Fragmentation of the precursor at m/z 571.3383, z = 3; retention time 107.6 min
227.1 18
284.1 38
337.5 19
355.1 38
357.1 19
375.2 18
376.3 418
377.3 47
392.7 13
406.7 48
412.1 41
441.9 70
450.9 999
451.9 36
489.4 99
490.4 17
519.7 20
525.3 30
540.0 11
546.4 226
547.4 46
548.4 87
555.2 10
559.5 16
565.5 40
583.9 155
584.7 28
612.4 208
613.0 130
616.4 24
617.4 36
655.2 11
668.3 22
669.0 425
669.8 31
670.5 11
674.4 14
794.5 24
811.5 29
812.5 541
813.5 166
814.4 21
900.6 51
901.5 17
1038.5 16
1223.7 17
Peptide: [TMT6plex]-LPEGPVSEGAGLK[TMT6plex], 90%
Molecular formula: C71[13C]8H132N16[15N]2O23; Monoisotopic mass: 1710.9922 Da; Error: +0.5 ppm; Explained intensity: 42%; Bond coverage: 5 of 12; Protein match: Protein AHNAK2 (AHNAK2, Q8IVF2); Species: Homo sapiens; Order taken from the database: L1-E8
Peak annotations:
- y1+, 376.3
- y2+, 489.4
- y3+, 546.4
- y4+, 617.4
- b8+, 1038.5
- b8++, 519.7
- b9++, 548.4
- b10++, 583.9
- b11+, 1223.7
- b11++, 612.4
- b12++, 669.0
- p-H2O+++, 565.5
- y1+ isotope, 377.3
- y2+ isotope, 490.4
- y3+ isotope, 547.4

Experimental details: Derived from Homo sapiens. Peptides were produced with trypsin as the protease. The fragmentation method was CID, and the measurements were made on Orbitrap Fusion. Fragments were measured at unit resolution, so match them within 0.5 m/z.